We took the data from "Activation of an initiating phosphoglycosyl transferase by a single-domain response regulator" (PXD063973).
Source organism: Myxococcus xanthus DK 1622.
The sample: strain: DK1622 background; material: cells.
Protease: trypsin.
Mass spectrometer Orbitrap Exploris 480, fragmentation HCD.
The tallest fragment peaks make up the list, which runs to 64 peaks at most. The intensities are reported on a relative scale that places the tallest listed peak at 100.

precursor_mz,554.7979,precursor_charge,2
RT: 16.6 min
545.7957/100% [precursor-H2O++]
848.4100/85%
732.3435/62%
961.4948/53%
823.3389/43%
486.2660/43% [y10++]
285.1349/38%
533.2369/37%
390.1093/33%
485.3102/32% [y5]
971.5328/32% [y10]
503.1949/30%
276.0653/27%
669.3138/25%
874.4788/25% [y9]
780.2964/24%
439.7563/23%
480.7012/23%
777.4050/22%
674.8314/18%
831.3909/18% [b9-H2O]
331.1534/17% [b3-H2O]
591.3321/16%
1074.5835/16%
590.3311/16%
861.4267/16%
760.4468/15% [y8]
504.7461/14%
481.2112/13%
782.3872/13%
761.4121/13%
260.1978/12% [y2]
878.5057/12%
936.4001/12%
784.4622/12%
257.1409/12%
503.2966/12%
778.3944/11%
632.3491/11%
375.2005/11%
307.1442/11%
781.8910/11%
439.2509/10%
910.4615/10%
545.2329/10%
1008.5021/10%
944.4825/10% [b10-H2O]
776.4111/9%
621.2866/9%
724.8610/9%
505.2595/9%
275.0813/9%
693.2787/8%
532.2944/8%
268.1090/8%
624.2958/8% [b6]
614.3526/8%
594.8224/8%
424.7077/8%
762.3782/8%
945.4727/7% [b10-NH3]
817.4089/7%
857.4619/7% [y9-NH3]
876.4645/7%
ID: HPNAGFPGALK - secure
PTMs: none; Intensity explained: 26%; Bonds covered: 5 of 10; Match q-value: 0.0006; Protein match: Large ribosomal subunit protein uL13 (rplM, Q1DAU5); Location: 82-92; Species: Myxococcus xanthus
Apparently also in the isolation window: VVDC(+57.02)NLISEEKAER, charge 3, m/z 554.61; its peaks: 375.20 [y3] | 503.30 [y4] | 848.41 [y7] | 961.49 [y8] | 1074.58 [y9]